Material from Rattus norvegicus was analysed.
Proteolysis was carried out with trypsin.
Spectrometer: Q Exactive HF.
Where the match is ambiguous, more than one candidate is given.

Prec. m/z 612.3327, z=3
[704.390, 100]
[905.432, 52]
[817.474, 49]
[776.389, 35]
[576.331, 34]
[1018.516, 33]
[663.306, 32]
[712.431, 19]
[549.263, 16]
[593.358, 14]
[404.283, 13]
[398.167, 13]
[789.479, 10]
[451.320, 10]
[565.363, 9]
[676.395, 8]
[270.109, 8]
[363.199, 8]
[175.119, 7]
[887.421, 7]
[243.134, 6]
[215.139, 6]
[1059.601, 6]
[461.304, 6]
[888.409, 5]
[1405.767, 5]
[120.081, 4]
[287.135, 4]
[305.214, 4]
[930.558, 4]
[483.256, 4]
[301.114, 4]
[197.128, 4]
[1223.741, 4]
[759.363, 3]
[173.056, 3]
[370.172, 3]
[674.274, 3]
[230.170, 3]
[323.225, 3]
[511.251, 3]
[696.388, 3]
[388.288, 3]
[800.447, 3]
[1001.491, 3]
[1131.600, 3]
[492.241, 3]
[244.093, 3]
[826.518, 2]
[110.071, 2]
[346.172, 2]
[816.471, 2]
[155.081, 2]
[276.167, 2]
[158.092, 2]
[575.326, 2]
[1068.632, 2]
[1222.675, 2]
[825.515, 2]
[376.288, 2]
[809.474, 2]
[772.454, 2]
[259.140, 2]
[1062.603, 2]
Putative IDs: {"[TMTpro]-VGDQIIEINGESTR": "99%"}
Mods: a TMTpro tag on the N-terminus
Calculated mass: 1833.9757 Da
Mass error: +0.3 ppm
Matched intensity: 77%
Backbone bonds with an ion: 13 of 13
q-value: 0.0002
Source protein: Membrane-associated guanylate kinase, WW and PDZ domain-containing protein 2 (Magi2, O88382)
Residues: 1184-1197
Species: Rattus norvegicus
What each peak is: y(1)-NH3 at 158.092, internal GD at 173.056, y(1) at 175.119, internal IE-CO at 215.139, internal IE at 243.134, internal DQ at 244.093, y(2)-NH3 at 259.140, y(2) at 276.167, internal GDQ at 301.114, cleaved tag at 305.214, y(3)-NH3 at 346.172, y(3) at 363.199, a(1) at 376.288, b(1) at 404.283, b(2) at 461.304, y(4) at 492.241, y(5) at 549.263, b(3) at 576.331, y(6) at 663.306, a(4) at 676.395, b(4) at 704.390, y(7)-NH3 at 759.363, y(7) at 776.389, a(5) at 789.479, b(5)-NH3 at 800.447, b(5) at 817.474, y(8)-H2O at 887.421, y(8)-NH3 at 888.409, y(8) at 905.432, b(6) at 930.558, y(9)-NH3 at 1001.491, y(9) at 1018.516, b(7) at 1059.601, y(10) at 1131.600